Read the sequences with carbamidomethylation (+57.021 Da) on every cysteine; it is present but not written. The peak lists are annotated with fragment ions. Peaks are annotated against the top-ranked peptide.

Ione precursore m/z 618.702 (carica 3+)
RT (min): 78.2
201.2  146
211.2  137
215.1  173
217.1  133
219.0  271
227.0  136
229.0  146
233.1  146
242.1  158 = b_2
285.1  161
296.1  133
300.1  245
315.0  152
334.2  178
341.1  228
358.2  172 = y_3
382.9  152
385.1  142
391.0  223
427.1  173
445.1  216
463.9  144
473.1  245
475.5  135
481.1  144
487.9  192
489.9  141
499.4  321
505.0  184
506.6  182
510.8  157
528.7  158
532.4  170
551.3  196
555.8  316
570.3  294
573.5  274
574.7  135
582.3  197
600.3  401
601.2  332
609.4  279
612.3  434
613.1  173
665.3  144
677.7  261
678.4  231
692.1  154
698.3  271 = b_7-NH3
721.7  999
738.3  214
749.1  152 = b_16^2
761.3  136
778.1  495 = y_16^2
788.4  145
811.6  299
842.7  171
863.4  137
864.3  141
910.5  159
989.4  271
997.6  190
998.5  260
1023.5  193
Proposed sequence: KLGKACGIEVGAAAVAIIL
Estimated probability: 90%
Elemental formula: C83H148N22O23S
Bonds covered: 3 of 18
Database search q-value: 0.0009
Order not shown by the fragments: K1-L2, K4-A16

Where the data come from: Sample origin: Bacillus subtilis subsp. subtilis NCIB 3610 = ATCC 6051 = DSM 10. The sample: strain: NCIB 3610; material: pellicle biofilm cells; time: 28 h. The protease here was trypsin. Fragmentation = HCD. Fragment tolerance: 0.5 m/z.